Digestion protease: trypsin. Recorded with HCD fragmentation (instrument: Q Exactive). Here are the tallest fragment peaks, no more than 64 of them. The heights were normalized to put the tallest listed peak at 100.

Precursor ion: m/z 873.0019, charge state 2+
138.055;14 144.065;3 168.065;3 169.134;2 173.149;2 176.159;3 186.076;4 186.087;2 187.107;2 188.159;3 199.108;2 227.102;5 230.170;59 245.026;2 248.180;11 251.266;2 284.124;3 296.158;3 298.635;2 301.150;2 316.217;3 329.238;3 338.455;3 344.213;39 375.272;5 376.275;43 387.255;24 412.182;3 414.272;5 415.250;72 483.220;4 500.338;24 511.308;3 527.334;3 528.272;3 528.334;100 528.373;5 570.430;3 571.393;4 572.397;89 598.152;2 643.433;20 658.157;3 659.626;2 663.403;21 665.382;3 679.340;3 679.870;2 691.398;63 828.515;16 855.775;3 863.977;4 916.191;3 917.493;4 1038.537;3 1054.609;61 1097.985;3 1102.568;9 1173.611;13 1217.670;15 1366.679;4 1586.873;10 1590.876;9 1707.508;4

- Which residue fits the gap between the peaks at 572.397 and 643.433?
  The spacing comes out at 71.036. That corresponds to alanine (A), residue mass 71.037.

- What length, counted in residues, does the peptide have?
  12 residues.

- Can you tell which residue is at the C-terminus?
  Lysine, i.e. K.

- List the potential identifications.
  (tmt)-NALYPEGQAPVK(tmt) (0.99)

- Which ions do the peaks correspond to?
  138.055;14[n/a] 144.065;3[n/a] 168.065;3[n/a] 169.134;2[n/a] 173.149;2[n/a] 176.159;3[n/a] 186.076;4[n/a] 186.087;2[int. GQ] 187.107;2[n/a] 188.159;3[n/a] 199.108;2[int. PE-28] 227.102;5[int. PE] 230.170;59[intact tag] 245.026;2[n/a] 248.180;11[n/a] 251.266;2[n/a] 284.124;3[int. PEG] 296.158;3[n/a] 298.635;2[n/a] 301.150;2[n/a] 316.217;3[a1] 329.238;3[n/a] 338.455;3[n/a] 344.213;39[b1] 375.272;5[n/a] 376.275;43[y1] 387.255;24[a2] 412.182;3[int. PEGQ] 414.272;5[n/a] 415.250;72[b2] 483.220;4[int. PEGQA] 500.338;24[a3] 511.308;3[b3-17] 527.334;3[n/a] 528.272;3[n/a] 528.334;100[b3] 528.373;5[n/a] 570.430;3[n/a] 571.393;4[n/a] 572.397;89[y3] 598.152;2[n/a] 643.433;20[y4] 658.157;3[n/a] 659.626;2[n/a] 663.403;21[a4] 665.382;3[n/a] 679.340;3[n/a] 679.870;2[n/a] 691.398;63[b4] 828.515;16[y6] 855.775;3[n/a] 863.977;4[n/a] 916.191;3[n/a] 917.493;4[b6] 1038.537;3[n/a] 1054.609;61[y8] 1097.985;3[n/a] 1102.568;9[b8] 1173.611;13[b9] 1217.670;15[y9] 1366.679;4[n/a] 1586.873;10[n/a] 1590.876;9[n/a] 1707.508;4[n/a]

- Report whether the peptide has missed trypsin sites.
  The peptide contains none.

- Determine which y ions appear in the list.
  y1, y3, y4, y6, y8 and y9.

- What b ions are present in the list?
  b1, b2, b3, b4, b6, b8 and b9.

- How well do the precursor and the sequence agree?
  Since the calculated m/z is 873.0035, the error works out to -1.9 ppm.